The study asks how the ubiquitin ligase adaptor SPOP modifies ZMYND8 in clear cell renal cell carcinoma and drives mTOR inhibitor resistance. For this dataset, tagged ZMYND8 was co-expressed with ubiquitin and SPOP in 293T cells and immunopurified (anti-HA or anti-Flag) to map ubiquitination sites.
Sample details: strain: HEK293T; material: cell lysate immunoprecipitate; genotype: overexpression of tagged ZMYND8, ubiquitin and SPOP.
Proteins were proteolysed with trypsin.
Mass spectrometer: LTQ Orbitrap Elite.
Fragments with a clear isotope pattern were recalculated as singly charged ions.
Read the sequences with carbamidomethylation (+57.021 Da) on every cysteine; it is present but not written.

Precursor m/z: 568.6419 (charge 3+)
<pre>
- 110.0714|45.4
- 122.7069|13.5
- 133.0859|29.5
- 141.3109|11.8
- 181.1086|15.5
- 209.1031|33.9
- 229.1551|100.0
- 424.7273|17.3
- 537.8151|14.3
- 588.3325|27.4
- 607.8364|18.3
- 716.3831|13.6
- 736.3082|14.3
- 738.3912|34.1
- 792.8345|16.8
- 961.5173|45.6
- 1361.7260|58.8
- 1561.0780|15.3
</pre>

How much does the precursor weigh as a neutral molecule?
Result 1702.904 Da; calc: (m/z − 1.00728) × 3.

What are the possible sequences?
{"HAFEIIHLLTGENPL": "near certain, 99%"}

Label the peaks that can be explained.
H immonium (110.0714); a2+ (181.1086); b2+ (209.1031); y2+ (229.1551); b7++ (424.7273); b9++ (537.8151); b10++ (588.3325); b11-H2O++ (607.8364); b13++ (738.3912); b8+ (961.5173); b12+ (1361.7260)